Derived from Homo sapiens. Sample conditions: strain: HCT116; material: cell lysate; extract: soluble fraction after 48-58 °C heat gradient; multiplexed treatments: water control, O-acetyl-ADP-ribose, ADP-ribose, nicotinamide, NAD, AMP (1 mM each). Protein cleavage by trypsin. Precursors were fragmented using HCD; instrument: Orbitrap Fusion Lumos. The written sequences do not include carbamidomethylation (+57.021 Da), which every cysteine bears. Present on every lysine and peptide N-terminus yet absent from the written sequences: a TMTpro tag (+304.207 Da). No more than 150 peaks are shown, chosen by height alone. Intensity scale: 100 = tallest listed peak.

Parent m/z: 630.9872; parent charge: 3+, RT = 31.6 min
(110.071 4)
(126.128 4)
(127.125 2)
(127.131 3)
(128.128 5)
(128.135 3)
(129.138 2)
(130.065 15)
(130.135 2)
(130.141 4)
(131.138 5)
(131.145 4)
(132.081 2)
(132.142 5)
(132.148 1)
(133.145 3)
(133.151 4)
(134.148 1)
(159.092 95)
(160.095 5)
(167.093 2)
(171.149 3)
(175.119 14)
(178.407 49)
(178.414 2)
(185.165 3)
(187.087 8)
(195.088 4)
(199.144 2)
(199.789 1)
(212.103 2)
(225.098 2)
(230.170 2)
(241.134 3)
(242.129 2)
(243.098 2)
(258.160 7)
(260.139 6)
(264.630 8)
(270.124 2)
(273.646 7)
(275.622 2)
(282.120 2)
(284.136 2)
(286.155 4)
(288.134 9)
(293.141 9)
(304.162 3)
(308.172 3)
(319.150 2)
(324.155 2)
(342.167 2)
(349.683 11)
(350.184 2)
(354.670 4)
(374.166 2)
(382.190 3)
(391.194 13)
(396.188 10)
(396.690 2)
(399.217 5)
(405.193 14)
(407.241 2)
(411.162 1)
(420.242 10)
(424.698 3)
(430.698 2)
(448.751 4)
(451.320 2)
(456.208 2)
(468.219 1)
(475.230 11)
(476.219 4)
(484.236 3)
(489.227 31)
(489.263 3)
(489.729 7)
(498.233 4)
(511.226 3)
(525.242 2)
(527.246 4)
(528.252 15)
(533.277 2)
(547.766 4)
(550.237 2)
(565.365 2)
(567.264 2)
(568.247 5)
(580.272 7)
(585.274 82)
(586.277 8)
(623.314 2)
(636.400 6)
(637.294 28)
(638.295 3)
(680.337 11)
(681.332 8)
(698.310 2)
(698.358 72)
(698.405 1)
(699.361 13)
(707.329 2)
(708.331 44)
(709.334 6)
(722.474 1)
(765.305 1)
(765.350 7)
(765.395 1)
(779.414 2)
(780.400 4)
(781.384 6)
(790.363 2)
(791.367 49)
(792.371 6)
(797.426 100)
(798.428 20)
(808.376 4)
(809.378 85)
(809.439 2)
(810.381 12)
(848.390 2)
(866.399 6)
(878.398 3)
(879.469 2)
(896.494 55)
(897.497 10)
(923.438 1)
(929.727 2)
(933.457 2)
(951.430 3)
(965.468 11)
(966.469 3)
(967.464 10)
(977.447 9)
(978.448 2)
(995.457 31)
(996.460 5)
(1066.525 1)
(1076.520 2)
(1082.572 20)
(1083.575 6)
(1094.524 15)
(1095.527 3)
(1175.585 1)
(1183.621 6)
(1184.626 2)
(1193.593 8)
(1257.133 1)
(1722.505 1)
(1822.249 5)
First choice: DCGATWVVLGHSER
P(correct): 99%
Alternatives: nothing close
PTMs: only the fixed ones
Monoisotopic mass: 1889.9379 Da
Mass error: +1.0 ppm
Matched intensity: 78%
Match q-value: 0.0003
Protein: Triosephosphate isomerase (TPI1, P60174)
Taxon: Homo sapiens
Measured neutral mass: 1889.940 Da
Labelled peaks: 110.071 (imm H), 126.128 (reporter), 127.125 (reporter), 127.131 (reporter), 128.128 (reporter), 128.135 (reporter), 129.138 (reporter), 130.135 (reporter), 130.141 (reporter), 131.138 (reporter), 131.145 (reporter), 132.142 (reporter), 132.148 (reporter), 133.145 (reporter), 133.151 (reporter), 134.148 (reporter), 159.092 (imm W), 160.095 (imm W 13C), 167.093 (internal-GH-CO), 171.149 (internal-VV-CO), 175.119 (y1+), 195.088 (internal-GH), 199.144 (internal-VV), 225.098 (internal-HS), 258.160 (internal-WV-CO), 260.139 (internal-TW-CO), 264.630 (y4++), 270.124 (internal-TW-H2O), 282.120 (internal-GHS), 284.136 (y5-H2O++), 286.155 (internal-WV), 288.134 (internal-TW), 293.141 (y5++), 304.162 (y2+), 308.172 (internal-LGH), 349.683 (y6++), 350.184 (y6++ 13C), 374.166 (y3-NH3+), 391.194 (y3+), 399.217 (y7++), 407.241 (internal-VLGH), 411.162 (internal-GHSE), 420.242 (b1+), 448.751 (y8++), 511.226 (y4-NH3+), 528.252 (y4+), 533.277 (y9-NH3++), 567.264 (y5-H2O+), 568.247 (y5-NH3+), 580.272 (b2+), 585.274 (y5+), 586.277 (y5+ 13C), 637.294 (b3+), 638.295 (b3+ 13C), 680.337 (a4+), 681.332 (y6-NH3+), 698.358 (y6+), 699.361 (y6+ 13C), 708.331 (b4+), 709.334 (b4+ 13C), 779.414 (y7-H2O+), 780.400 (y7-NH3+), 781.384 (a5+), 791.367 (b5-H2O+), 792.371 (b5-H2O+ 13C), 797.426 (y7+), 798.428 (y7+ 13C), 809.378 (b5+), 810.381 (b5+ 13C), 879.469 (y8-NH3+), 896.494 (y8+), 897.497 (y8+ 13C), 967.464 (a6+), 977.447 (b6-H2O+), 978.448 (b6-H2O+ 13C), 995.457 (b6+), 996.460 (b6+ 13C), 1066.525 (a7+), 1076.520 (b7-H2O+), 1082.572 (y9+), 1083.575 (y9+ 13C), 1094.524 (b7+), 1095.527 (b7+ 13C), 1175.585 (b8-H2O+), 1183.621 (y10+), 1184.626 (y10+ 13C), 1193.593 (b8+)